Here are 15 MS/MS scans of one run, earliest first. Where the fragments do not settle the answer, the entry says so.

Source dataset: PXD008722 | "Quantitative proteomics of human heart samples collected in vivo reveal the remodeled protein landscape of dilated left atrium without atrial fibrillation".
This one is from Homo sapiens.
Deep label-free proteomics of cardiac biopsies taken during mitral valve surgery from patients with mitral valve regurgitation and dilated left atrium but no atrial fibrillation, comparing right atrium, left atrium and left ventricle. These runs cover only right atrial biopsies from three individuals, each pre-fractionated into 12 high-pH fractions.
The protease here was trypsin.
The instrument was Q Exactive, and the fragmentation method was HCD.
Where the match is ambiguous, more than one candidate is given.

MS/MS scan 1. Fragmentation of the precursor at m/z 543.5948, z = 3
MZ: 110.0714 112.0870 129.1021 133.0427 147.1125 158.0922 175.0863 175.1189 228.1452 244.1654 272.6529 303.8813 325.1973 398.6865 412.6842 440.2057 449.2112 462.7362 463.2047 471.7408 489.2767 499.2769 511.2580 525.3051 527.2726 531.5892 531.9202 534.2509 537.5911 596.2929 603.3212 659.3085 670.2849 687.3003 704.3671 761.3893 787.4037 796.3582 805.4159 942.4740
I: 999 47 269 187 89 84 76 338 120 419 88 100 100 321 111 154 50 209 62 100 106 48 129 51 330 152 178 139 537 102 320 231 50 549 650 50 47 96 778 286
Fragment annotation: 110.0714 = immonium H; 112.0870 = immonium R-NH3; 133.0427 = immonium C(cam); 158.0922 = y1-NH3; 175.1189 = y1; 228.1452 = b2; 325.1973 = b3; 412.6842 = b6++; 462.7362 = y8-H2O++; 463.2047 = b7++; 471.7408 = y8++; 489.2767 = y4; 499.2769 = a4; 527.2726 = b4; 537.5911 = precursor-H2O+++; 603.3212 = y5; 659.3085 = a5; 687.3003 = b5; 704.3671 = y6; 787.4037 = y7-H2O; 805.4159 = y7; 942.4740 = y8
Best candidate: RAPW[Oxidation]C[Carbamidomethyl]HTTNSQVR, more likely than not

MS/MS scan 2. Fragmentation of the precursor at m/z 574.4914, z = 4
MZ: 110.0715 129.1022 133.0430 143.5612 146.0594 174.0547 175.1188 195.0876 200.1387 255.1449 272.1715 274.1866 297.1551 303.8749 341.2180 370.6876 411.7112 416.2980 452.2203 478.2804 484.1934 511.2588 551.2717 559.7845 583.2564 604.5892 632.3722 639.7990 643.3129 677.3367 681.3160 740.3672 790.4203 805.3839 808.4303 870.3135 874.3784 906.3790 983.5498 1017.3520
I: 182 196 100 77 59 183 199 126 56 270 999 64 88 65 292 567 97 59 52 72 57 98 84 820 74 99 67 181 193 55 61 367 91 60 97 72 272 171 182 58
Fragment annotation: 110.0715 = immonium H; 133.0430 = immonium C(cam); 175.1188 = y1; 297.1551 = int(PAQ); 411.7112 = y6++; 484.1934 = b4; 511.2588 = y8++; 551.2717 = y9-NH3++; 559.7845 = y9++; 604.5892 = y14+++; 639.7990 = y10++; 805.3839 = y6-NH3; 870.3135 = b7; 874.3784 = y14-CH4SO++; 906.3790 = y14++; 1017.3520 = b8
Best candidate: AW[Dioxidation]GHPC[Carbamidomethyl]EM[Oxidation]C[Carbamidomethyl]PAQPHPC[Carbamidomethyl]RR, less likely

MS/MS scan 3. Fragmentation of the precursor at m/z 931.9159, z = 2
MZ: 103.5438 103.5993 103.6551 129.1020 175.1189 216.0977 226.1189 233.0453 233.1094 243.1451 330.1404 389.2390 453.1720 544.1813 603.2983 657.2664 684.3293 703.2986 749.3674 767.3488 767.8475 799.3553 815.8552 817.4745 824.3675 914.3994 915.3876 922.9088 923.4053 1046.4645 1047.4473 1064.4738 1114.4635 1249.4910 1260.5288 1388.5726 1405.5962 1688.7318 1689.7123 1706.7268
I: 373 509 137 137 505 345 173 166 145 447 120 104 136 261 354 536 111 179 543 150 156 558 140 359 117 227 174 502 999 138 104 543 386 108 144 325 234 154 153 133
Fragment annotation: 175.1189 = y1; 216.0977 = b2; 243.1451 = int(NK); 330.1404 = b3; 603.2983 = y4-NH3; 684.3293 = b6; 703.2986 = y11++; 749.3674 = y5; 767.3488 = y12++; 767.8475 = y12++ isotope; 799.3553 = b7; 815.8552 = y13-NH3++; 824.3675 = y13++; 922.9088 = precursor-H2O++; 923.4053 = precursor-NH3++; 1046.4645 = y8-H2O; 1047.4473 = y8-NH3; 1064.4738 = y8; 1114.4635 = b10; 1388.5726 = y11-NH3; 1405.5962 = y11
Best candidate: SQNKPEDEADEW[Dioxidation]ARR, highly likely
Calculated monoisotopic mass: 1861.8191 Da | Error: -1.0 ppm | Intensity explained: 63% | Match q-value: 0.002

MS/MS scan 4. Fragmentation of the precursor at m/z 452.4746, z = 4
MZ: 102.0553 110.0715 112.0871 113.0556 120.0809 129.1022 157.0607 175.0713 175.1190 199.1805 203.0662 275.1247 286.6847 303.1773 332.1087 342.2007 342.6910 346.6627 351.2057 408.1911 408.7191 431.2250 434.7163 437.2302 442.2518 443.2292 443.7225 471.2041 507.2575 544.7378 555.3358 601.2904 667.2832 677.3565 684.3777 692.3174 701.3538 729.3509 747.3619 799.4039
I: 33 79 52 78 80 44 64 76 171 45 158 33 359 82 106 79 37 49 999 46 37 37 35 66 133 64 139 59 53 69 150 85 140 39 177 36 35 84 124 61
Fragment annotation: 102.0553 = immonium E; 110.0715 = immonium H; 112.0871 = immonium R-NH3; 120.0809 = immonium F; 129.1022 = y1-H2O; 408.1911 = y3; 471.2041 = b6++; 507.2575 = y4; 544.7378 = b7++; 667.2832 = b4
Best candidate: YREW[Dioxidation]HHFLVVNM[Oxidation]K, less likely

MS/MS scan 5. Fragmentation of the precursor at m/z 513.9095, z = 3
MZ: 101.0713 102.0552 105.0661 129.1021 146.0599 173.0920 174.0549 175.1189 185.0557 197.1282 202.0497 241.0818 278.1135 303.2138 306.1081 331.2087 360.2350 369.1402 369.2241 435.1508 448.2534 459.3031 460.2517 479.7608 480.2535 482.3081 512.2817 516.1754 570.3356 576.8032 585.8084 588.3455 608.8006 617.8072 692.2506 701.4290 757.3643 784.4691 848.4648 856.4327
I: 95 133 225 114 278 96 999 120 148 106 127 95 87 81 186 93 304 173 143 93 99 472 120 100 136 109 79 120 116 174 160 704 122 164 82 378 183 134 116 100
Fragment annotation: 101.0713 = immonium Q; 102.0552 = immonium E; 129.1021 = y1-H2O; 278.1135 = a2; 303.2138 = y2; 306.1081 = b2; 360.2350 = y3; 435.1508 = b3; 459.3031 = y4; 479.7608 = y8-H2O++; 480.2535 = y8-NH3++; 570.3356 = y5-H2O; 585.8084 = y10-CH4SO++; 588.3455 = y5; 608.8006 = y10-H2O++; 617.8072 = y10++; 692.2506 = b5; 701.4290 = y6; 784.4691 = y7-CH4SO; 848.4648 = y7
Best candidate: SW[Dioxidation]EEQM[Oxidation]IEVGRK, highly likely
Calculated monoisotopic mass: 1538.7035 Da | Error: +2.1 ppm | Intensity explained: 51% | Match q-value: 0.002

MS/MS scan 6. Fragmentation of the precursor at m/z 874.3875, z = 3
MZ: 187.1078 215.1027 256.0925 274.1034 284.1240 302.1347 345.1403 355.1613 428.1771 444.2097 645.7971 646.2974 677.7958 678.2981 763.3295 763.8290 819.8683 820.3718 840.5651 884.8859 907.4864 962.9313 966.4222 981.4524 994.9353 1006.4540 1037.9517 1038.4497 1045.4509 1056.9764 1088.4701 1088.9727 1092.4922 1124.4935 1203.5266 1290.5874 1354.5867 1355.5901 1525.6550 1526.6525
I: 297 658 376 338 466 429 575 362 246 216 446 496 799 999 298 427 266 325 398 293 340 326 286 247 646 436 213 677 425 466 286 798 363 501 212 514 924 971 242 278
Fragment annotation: 187.1078 = a2; 215.1027 = b2; 256.0925 = int(DSA-H2O); 274.1034 = int(DSA); 284.1240 = b3-H2O; 302.1347 = b3; 345.1403 = int(DSAA); 355.1613 = b4-H2O; 444.2097 = b5; 645.7971 = y11-CH4SO++; 646.2974 = y11-CH4SO++ isotope; 677.7958 = y11++; 678.2981 = y11++ isotope; 763.8290 = y13++; 820.3718 = y14++; 884.8859 = y15++; 962.9313 = y17-CH4SO++; 966.4222 = y16++; 994.9353 = y17++; 1006.4540 = y18-CH4SO++; 1038.4497 = y18++; 1045.4509 = y8; 1056.9764 = y19-CH4SO++; 1088.9727 = y19++; 1092.4922 = y20-CH4SO++; 1124.4935 = y20++; 1203.5266 = y22++; 1290.5874 = y11-CH4SO; 1354.5867 = y11; 1355.5901 = y11 isotope; 1526.6525 = y13
Best candidate: VDSAATSGYEIGN[Deamidated]PPDYRGQSC[Carbamidomethyl]M[Oxidation]K selected as M+1, highly likely
Calculated monoisotopic mass: 2619.1217 Da | Intensity explained: 86%

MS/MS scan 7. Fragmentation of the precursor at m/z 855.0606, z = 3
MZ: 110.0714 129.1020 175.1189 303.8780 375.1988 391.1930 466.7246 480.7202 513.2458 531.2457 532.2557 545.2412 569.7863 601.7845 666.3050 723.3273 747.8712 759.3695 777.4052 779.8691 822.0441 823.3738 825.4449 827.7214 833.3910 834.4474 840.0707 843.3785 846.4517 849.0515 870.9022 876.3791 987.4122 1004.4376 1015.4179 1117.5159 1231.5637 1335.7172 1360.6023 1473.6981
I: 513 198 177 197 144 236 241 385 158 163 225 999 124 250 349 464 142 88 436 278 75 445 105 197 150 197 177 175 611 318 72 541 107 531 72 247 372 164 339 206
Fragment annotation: 110.0714 = immonium H; 175.1189 = y1; 391.1930 = y3; 480.7202 = b7++; 532.2557 = b4; 545.2412 = b8++; 601.7845 = b9++; 666.3050 = b10++; 723.3273 = b11++; 779.8691 = b12++; 823.3738 = b6; 833.3910 = precursor-CH4SO+++; 849.0515 = precursor-NH3+++; 876.3791 = y7; 987.4122 = y8-NH3; 1004.4376 = y8; 1117.5159 = y9; 1231.5637 = y10; 1360.6023 = y11; 1473.6981 = y12
Best candidate: M[Oxidation]RLDYQHEIENLQNQQDSER selected as M+1, almost certain
Calculated monoisotopic mass: 2561.1565 Da | Intensity explained: 66% | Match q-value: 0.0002

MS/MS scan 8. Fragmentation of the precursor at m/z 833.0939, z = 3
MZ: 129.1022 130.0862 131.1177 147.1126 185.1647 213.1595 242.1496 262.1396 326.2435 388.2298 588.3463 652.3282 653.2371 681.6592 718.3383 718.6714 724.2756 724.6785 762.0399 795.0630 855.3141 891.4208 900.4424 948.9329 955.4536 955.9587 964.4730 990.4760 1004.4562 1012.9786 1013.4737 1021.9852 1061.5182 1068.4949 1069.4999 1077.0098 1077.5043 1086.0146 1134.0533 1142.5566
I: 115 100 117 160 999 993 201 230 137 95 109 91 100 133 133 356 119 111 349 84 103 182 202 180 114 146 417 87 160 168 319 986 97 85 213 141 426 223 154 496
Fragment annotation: 129.1022 = y1-H2O; 130.0862 = y1-NH3; 147.1126 = y1; 185.1647 = a2; 213.1595 = b2; 242.1496 = int(LQ); 262.1396 = y2; 326.2435 = b3; 652.3282 = y5; 762.0399 = y19+++; 795.0630 = y20+++; 900.4424 = y14++; 955.9587 = y16-NH3++; 964.4730 = y16++; 1012.9786 = y17-H2O++; 1013.4737 = y17-NH3++; 1021.9852 = y17++; 1061.5182 = b18++; 1077.0098 = y18-H2O++; 1077.5043 = y18-NH3++; 1086.0146 = y18++; 1134.0533 = y19-NH3++; 1142.5566 = y19++
Best candidate: IVLQN[Deamidated]GAHEVFNHREVNYIDK selected as M+1, highly likely
Calculated monoisotopic mass: 2495.2557 Da | Intensity explained: 75%

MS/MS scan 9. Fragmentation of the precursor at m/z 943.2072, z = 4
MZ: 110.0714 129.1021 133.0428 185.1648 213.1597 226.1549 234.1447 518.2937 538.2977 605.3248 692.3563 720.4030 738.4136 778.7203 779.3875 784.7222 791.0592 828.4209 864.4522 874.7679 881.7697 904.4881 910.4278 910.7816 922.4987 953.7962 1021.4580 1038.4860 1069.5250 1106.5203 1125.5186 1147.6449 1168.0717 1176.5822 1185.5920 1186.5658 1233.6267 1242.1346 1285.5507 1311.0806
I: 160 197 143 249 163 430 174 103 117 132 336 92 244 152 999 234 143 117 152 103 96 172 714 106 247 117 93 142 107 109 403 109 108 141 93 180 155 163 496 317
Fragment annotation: 110.0714 = immonium H; 129.1021 = y1-H2O; 133.0428 = immonium C(cam); 185.1648 = a2; 213.1597 = b2; 226.1549 = int(PK); 234.1447 = y2; 518.2937 = y5; 538.2977 = b5; 605.3248 = y6; 692.3563 = y7; 720.4030 = b7-H2O; 738.4136 = b7; 779.3875 = y8; 828.4209 = b24+++; 881.7697 = b25+++; 904.4881 = b9-H2O; 910.4278 = y9; 910.7816 = b26+++; 922.4987 = b9; 1021.4580 = y10-NH3; 1038.4860 = y10; 1106.5203 = y32+++; 1125.5186 = y11; 1147.6449 = b11; 1176.5822 = b23-H2O++; 1185.5920 = b23++; 1233.6267 = b24-NH3++; 1242.1346 = b24++; 1285.5507 = y12; 1311.0806 = y25++
Best candidate: IVTHSLSPSPKPFTSSFHGSSSTIC[Carbamidomethyl]SQMSSSGNLSK selected as M+2, highly likely
Calculated monoisotopic mass: 3766.7931 Da | Intensity explained: 85% | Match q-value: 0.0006

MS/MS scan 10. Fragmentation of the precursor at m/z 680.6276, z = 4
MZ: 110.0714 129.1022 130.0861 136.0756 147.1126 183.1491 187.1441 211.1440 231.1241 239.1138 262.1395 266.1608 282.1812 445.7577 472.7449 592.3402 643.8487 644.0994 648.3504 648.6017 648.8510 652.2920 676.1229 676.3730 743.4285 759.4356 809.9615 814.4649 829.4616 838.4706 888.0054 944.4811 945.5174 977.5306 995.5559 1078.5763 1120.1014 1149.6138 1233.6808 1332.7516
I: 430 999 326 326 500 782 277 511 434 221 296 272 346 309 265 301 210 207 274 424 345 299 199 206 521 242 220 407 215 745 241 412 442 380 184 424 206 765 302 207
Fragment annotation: 110.0714 = immonium H; 129.1022 = y1-H2O; 130.0861 = y1-NH3; 136.0756 = immonium Y; 147.1126 = y1; 239.1138 = int(HT); 262.1395 = y2; 266.1608 = b2; 445.7577 = y7++; 472.7449 = b8++; 592.3402 = y16+++; 648.3504 = y23++++; 648.6017 = y23++++ isotope; 648.8510 = y23++++ 2nd isotope; 676.1229 = precursor-NH3++++; 676.3730 = precursor-NH3++++ isotope; 759.4356 = y13++; 809.9615 = y14++; 829.4616 = b7; 838.4706 = y15++; 888.0054 = y16++; 944.4811 = b8; 945.5174 = y17++; 1120.1014 = y20++; 1233.6808 = y10; 1332.7516 = y11
Best candidate: KHTLSYVDVGTGKVTLEYRPVIDK selected as M+1, almost certain
Calculated monoisotopic mass: 2717.4752 Da | Intensity explained: 61% | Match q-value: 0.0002

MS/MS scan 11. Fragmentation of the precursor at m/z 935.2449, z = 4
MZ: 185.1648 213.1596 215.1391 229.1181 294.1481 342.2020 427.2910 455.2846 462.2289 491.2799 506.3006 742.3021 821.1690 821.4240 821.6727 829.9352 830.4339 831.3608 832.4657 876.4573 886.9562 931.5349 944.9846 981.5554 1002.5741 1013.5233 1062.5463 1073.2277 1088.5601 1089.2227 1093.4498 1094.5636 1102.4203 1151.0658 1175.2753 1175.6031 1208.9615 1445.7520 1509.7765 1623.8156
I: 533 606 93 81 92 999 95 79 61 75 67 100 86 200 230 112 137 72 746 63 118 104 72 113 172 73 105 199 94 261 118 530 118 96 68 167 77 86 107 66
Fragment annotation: 185.1648 = a2; 213.1596 = b2; 229.1181 = int(VE); 294.1481 = y2; 342.2020 = b3; 427.2910 = a4; 455.2846 = b4; 491.2799 = y8++; 506.3006 = y4; 876.4573 = y15++; 944.9846 = y16++; 981.5554 = y8; 1094.5636 = y28+++; 1175.2753 = y30+++; 1175.6031 = y30+++ isotope; 1509.7765 = y13; 1623.8156 = y14
Best candidate: IVEIPFNSTNKYQLSIHKNPNTSEPQHLLVM[Oxidation]K selected as M+2, highly likely
Calculated monoisotopic mass: 3734.9454 Da | Intensity explained: 52% | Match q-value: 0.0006

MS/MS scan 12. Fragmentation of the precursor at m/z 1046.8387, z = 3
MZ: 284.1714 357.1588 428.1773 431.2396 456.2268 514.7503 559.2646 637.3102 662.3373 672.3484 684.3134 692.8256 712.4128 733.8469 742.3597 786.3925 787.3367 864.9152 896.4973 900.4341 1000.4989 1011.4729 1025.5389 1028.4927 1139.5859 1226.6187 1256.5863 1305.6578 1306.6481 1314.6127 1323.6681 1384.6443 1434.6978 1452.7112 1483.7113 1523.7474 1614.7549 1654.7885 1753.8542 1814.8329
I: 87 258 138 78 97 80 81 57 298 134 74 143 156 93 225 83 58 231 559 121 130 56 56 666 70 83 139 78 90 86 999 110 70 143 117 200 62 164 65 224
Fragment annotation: 284.1714 = y2; 357.1588 = int(QPM); 428.1773 = int(EPSN); 431.2396 = y3; 456.2268 = int(PMQV); 514.7503 = b9++; 559.2646 = b5; 662.3373 = y12++; 672.3484 = b6; 684.3134 = b12-NH3++; 692.8256 = b12++; 712.4128 = y6; 733.8469 = b13-NH3++; 742.3597 = b13++; 786.3925 = b7; 896.4973 = y8; 900.4341 = b8; 1000.4989 = a9; 1011.4729 = b9-NH3; 1025.5389 = y9; 1028.4927 = b9; 1139.5859 = y10; 1226.6187 = y11; 1256.5863 = b11; 1305.6578 = y12-H2O; 1306.6481 = y12-NH3; 1323.6681 = y12; 1384.6443 = b12; 1434.6978 = y13-H2O; 1452.7112 = y13; 1483.7113 = b13; 1523.7474 = y14; 1614.7549 = b14; 1654.7885 = y15; 1753.8542 = y16; 1814.8329 = b16
Best candidate: MREAALNNQPMQVMAEPSNEPSPALFHK selected as M+1, almost certain
Calculated monoisotopic mass: 3136.4892 Da | Intensity explained: 93% | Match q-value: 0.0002

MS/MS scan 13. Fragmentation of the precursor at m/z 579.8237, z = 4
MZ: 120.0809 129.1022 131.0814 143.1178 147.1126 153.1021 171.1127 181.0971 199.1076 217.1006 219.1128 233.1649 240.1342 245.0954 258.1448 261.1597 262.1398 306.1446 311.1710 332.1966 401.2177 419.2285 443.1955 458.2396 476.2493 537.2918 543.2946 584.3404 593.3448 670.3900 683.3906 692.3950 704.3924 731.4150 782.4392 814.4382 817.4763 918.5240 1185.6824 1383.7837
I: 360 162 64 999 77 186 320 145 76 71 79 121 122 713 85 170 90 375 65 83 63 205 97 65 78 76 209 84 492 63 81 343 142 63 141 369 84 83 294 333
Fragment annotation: 120.0809 = immonium F; 129.1022 = y1-H2O; 143.1178 = a2; 147.1126 = y1; 153.1021 = b2-H2O; 171.1127 = b2; 181.0971 = int(PT-H2O); 199.1076 = int(PT); 217.1006 = int(PM[Oxidation]-CO); 219.1128 = int(AF); 233.1649 = int(FL-CO); 240.1342 = b3-H2O; 245.0954 = int(PM[Oxidation]); 258.1448 = b3; 261.1597 = int(FL); 262.1398 = y2; 306.1446 = int(SAF); 311.1710 = b4-H2O; 332.1966 = int(AFL); 419.2285 = int(ISAF); 443.1955 = int(PM[Oxidation]PT); 458.2396 = b5-H2O; 476.2493 = b5; 543.2946 = y15+++; 584.3404 = y11-H2O++; 593.3448 = y11++; 670.3900 = b7-H2O; 683.3906 = y13-H2O++; 692.3950 = y13++; 704.3924 = y6; 782.4392 = y15-CH4SO++; 814.4382 = y15++; 817.4763 = y7; 918.5240 = y8; 1185.6824 = y11; 1383.7837 = y13
Best candidate: GISAFLVPM[Oxidation]PTPGLTLGKKEDK selected as M+1, highly likely or GISAFLVP[Oxidation]MPTPGLTLGKKEDK selected as M+1, less likely
The peaks do not settle the modification site.
Calculated monoisotopic mass: 2314.2607 Da | Intensity explained: 97% | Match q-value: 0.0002

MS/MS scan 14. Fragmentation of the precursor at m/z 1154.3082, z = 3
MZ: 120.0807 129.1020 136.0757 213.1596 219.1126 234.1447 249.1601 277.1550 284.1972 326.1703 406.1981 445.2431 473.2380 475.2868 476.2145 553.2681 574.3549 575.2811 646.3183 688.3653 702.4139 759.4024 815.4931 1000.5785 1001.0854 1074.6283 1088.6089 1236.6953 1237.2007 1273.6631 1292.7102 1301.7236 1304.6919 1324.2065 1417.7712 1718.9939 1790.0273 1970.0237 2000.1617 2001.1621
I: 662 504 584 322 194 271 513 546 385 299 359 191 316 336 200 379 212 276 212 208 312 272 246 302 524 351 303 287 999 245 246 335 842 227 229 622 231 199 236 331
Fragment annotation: 120.0807 = immonium F; 129.1020 = y1-H2O; 136.0757 = immonium Y; 213.1596 = b2; 284.1972 = b3; 326.1703 = int(VEP); 473.2380 = int(PIDF); 688.3653 = b7; 759.4024 = b8; 1000.5785 = y19++; 1001.0854 = y19++ isotope; 1236.6953 = y23++; 1237.2007 = y23++ isotope; 1292.7102 = y24-NH3++; 1718.9939 = y16; 1790.0273 = y17; 2000.1617 = y19; 2001.1621 = y19 isotope
Best candidate: IVAFADAAVEPIDFPIAPVYAASMVLKDVGLKK selected as M+2, highly likely
Calculated monoisotopic mass: 3457.8935 Da | Intensity explained: 51% | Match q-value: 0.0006

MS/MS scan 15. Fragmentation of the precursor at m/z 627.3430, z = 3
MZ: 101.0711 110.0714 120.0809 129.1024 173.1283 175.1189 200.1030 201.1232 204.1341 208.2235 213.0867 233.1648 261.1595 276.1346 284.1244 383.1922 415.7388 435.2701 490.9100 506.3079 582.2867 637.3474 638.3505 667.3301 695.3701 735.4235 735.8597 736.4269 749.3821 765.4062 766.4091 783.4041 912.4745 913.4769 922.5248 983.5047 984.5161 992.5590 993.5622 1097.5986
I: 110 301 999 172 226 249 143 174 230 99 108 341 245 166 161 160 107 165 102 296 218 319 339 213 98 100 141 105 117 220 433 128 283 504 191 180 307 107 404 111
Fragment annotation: no assignments
Best candidate: unidentified